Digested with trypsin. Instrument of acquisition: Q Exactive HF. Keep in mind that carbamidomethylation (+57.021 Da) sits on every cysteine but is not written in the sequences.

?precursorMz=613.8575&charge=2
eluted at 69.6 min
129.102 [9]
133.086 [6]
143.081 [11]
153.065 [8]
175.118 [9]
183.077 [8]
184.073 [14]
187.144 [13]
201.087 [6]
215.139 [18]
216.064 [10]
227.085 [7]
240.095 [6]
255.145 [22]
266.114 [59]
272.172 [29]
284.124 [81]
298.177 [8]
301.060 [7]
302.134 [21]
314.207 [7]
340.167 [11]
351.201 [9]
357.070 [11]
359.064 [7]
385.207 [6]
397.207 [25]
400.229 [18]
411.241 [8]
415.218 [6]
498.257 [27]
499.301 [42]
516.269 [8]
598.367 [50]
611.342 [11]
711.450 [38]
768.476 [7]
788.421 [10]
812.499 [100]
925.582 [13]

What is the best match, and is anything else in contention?
[Acetyl]-ASTITLVVQPR
Confidence: very strong

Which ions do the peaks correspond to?
y7 812.50, b3-H2O 284.12, y5 598.37, y4 499.30, y6 711.45, y2 272.17, b5-H2O 498.26, b4-H2O 397.21, y2-NH3 255.15, b3 302.13, int TI 215.14, y3 400.23, y8 925.58, int TI-CO 187.14, b6-H2O 611.34, y1 175.12, b2-H2O 183.08, b5 516.27, int TLV 314.21, b2 201.09, b4 415.22

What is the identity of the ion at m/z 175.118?
It is y1 at m/z 175.118: the last residue (R), charge 1+.